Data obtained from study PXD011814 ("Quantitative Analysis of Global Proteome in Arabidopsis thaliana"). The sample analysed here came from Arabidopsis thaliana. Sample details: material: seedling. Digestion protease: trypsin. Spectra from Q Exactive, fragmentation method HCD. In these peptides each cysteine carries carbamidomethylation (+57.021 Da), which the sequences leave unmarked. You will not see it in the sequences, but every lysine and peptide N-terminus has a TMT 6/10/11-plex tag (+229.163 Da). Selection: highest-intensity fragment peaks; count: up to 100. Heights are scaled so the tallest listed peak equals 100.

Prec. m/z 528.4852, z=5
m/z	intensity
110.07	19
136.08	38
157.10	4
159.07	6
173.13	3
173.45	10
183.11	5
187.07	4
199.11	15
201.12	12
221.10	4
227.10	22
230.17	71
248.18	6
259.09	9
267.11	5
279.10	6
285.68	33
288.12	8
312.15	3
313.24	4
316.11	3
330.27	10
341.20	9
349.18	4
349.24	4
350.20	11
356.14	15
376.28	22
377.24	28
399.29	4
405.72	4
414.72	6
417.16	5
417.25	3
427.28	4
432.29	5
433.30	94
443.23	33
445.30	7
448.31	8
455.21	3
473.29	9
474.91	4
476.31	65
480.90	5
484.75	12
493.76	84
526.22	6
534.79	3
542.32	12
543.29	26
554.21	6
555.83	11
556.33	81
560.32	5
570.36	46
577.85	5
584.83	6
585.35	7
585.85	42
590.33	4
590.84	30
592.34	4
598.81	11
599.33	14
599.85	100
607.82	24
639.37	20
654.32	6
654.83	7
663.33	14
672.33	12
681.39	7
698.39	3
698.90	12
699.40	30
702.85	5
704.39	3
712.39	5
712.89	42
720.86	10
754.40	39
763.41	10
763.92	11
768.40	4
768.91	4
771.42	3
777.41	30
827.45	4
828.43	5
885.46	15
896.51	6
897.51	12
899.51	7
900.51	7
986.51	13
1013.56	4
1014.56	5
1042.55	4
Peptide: FVYDKSPEEVTGEEHGK, probability 0.99
Modifications: only the fixed ones | Calculated monoisotopic mass: 2637.3895 Da | Mass error: +0.1 ppm | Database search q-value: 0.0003 | Order taken from the database: none
Peak identities: {"599.85": "b6++", "433.30": "y2", "493.76": "y7++", "556.33": "b5++", "230.17": "cleaved tag", "476.31": "b2", "570.36": "y3", "712.89": "b8++", "754.40": "b4", "136.08": "immonium Y", "443.23": "y6++", "285.68": "y3++", "590.84": "b6-H2O++", "699.40": "y4", "777.41": "b9++", "377.24": "b1", "543.29": "y8++", "607.82": "y9++", "227.10": "internal PE", "376.28": "y1", "639.37": "b3", "110.07": "immonium H", "356.14": "internal PEE", "885.46": "y6", "199.11": "internal PE-CO", "663.33": "y10-H2O++", "986.51": "y7", "201.12": "internal VT", "672.33": "y10++", "484.75": "y7-H2O++", "350.20": "y4++", "598.81": "y9-H2O++", "720.86": "y11++", "259.09": "internal EE", "341.20": "y4-H2O++", "473.29": "internal DK", "448.31": "a2", "288.12": "internal TGE", "445.30": "internal KS", "681.39": "y4-H2O", "279.10": "internal YD", "159.07": "internal TG", "414.72": "y5++", "480.90": "y11+++", "828.43": "y5", "417.16": "internal TGEE", "267.11": "internal EH", "183.11": "internal VT-H2O", "349.24": "a1", "187.07": "internal GE", "427.28": "internal KS-H2O", "405.72": "y5-H2O++", "173.13": "internal VT-CO", "455.21": "internal PEEV", "316.11": "internal GEE", "704.39": "b8-NH3++"}